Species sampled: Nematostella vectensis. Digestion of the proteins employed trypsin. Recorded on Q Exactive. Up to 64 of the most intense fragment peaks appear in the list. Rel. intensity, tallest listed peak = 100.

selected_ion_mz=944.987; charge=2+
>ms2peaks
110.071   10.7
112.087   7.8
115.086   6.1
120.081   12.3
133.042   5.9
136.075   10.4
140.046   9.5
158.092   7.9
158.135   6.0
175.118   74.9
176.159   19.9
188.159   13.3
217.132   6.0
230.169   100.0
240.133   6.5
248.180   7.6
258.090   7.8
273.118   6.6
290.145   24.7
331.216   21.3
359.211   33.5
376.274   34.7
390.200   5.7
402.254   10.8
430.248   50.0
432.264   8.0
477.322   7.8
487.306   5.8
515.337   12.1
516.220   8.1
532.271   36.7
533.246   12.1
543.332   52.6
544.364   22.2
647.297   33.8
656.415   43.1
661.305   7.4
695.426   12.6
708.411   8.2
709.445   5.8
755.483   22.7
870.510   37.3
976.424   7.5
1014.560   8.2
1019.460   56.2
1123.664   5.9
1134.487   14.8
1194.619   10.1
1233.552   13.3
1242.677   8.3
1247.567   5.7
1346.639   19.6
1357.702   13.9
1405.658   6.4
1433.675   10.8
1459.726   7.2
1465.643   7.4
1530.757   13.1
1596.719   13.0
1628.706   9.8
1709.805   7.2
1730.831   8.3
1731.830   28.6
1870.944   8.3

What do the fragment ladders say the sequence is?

A precursor at m/z 944.987 with charge 2+ means a neutral mass of 1887.959 Da.

y ions, from the C-terminus, starting at water plus a proton (19.018):
y1 175.118: +156.100 = R
y2 290.145: +115.027 = D
y4 532.271: +242.126 = a mass that would fit E + L/I
y5 647.297: +115.026 = D
y ion 1019.460: +372.163 = tentatively W + W
y ion 1134.487: +115.027 = D
y ion 1233.552: +99.065 = V
y ion 1346.639: +113.087 = L/I
y ion 1459.726: +113.087 = L/I
y ion 1530.757: +71.031 = A
Intact peptide (MH+) less the final y ion: 358.21 = E with the terminal +229.16

b-ion series, N-terminus onward, starting at 1.007 (a proton):
b1 359.211: +358.204 = E with the terminal +229.16
b2 430.248: +71.037 = A
b3 543.332: +113.084 = L/I
b4 656.415: +113.083 = L/I
b5 755.483: +99.068 = V
b6 870.510: +115.027 = D
b8 1014.560: +144.050 = a mass that would fit G + S
b10 1242.677: +228.117 = a mass that would fit D + L/I, or E + V
b11 1357.702: +115.025 = D

Result: [TMT6plex]-EALLVD(144.050 Da)(228.117 Da)D(242.126 Da)DR, incomplete where a mass is shown. Leu and Ile weigh the same, so both are written L.

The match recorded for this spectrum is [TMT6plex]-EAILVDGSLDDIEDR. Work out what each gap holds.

144.050 = GS (calculated 144.053)
228.117 = LD (calculated 228.111)
242.126 = IE (calculated 242.127)
The whole peptide comes to 1887.963 Da, against 1887.959 measured.

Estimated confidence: high, 99%
Peak identities: whole tag at 230.169, y1 at 175.118, y9 at 1019.460, b3 at 543.332, b2 at 430.248, b4 at 656.415, b6 at 870.510, y4 at 532.271, y5 at 647.297, b1 at 359.211, y2 at 290.145, b5 at 755.483, a1 at 331.216, y12 at 1346.639, y10 at 1134.487, b11 at 1357.702, y11 at 1233.552, y14 at 1530.757, a3 at 515.337, a2 at 402.254, b10 at 1242.677, b8 at 1014.560, y1-NH3 at 158.092, Imm-R-NH3 at 112.087, y13 at 1459.726, y2-NH3 at 273.118